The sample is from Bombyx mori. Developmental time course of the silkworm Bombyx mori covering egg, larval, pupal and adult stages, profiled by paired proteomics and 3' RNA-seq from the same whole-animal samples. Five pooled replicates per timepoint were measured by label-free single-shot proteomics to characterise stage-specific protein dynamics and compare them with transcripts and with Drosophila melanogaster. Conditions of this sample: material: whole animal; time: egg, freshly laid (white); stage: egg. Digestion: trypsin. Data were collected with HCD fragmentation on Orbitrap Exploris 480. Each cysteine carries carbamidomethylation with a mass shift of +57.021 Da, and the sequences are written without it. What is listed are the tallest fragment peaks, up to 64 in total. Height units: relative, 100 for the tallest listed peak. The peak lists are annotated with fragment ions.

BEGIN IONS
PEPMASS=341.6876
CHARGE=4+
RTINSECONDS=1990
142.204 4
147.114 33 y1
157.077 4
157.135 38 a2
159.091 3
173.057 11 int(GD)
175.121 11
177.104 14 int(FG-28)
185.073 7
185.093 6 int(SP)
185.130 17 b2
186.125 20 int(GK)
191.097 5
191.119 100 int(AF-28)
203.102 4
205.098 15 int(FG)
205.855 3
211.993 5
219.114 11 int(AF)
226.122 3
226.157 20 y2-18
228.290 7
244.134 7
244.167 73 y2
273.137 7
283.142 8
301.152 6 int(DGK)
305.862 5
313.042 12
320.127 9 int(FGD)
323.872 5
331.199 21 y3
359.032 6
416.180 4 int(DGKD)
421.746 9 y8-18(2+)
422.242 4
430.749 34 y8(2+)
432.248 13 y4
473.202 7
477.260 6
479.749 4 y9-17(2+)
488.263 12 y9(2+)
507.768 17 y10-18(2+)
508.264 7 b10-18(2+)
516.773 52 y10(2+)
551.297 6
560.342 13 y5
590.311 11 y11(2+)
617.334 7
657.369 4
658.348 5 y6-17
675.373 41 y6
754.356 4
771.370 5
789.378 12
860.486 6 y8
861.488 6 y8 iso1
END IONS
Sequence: LAFGDGKDKTSPK
Probability: 99%
Molecular formula: C60H98N16O20
Matched intensity: 80%
Backbone bonds with an ion: 10 of 12
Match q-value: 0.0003
Precursor neutral mass: 1362.721 Da
Order not fixed by the main ion series: L1-A2, G6-K7